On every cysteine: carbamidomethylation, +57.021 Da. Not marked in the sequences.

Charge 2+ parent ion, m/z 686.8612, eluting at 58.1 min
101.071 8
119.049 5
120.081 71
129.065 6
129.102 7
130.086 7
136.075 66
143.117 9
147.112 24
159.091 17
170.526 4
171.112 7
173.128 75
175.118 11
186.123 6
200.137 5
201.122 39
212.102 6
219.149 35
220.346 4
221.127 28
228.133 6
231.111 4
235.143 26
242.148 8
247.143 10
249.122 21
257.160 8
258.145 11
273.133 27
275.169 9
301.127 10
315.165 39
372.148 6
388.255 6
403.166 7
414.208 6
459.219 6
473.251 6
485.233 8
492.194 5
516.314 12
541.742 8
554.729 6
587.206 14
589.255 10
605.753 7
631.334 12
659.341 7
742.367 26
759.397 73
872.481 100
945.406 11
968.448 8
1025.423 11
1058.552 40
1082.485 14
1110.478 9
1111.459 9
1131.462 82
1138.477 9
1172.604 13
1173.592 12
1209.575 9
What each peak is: 872.481 (y7), 173.128 (a2), 759.397 (y6), 1058.552 (y8), 201.122 (b2), 315.165 (b3), 273.133 (int NW-CO), 742.367 (y6-NH3), 147.112 (y1), 159.091 (imm W), 1172.604 (y9), 516.314 (y4), 631.334 (y5), 258.145 (y2-NH3), 301.127 (int NW), 275.169 (y2), 1209.575 (b10-NH3), 101.071 (imm Q), 968.448 (b8-NH3), 257.160 (y2-H2O), 485.233 (int IQDQ), 242.148 (int IQ), 129.102 (y1-H2O), 130.086 (y1-NH3), 228.133 (int LN), 388.255 (y3), 372.148 (int QDQ), 200.137 (int LN-CO)
Peptide call: SLNWIQDQIQK - 90%
Molecular formula: C61H97N17O19
Error: -5.0 ppm
Cleavages seen: 9 of 10
Protein match: FPL domain-containing protein (GSPATT00027530001, A0EIR0)
Residues: 319-329
Species: Paramecium tetraurelia
Measured neutral mass: 1371.708 Da

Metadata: Source species: Paramecium tetraurelia. The proteins underwent trypsin digestion. Spectra were acquired on timsTOF Pro 2.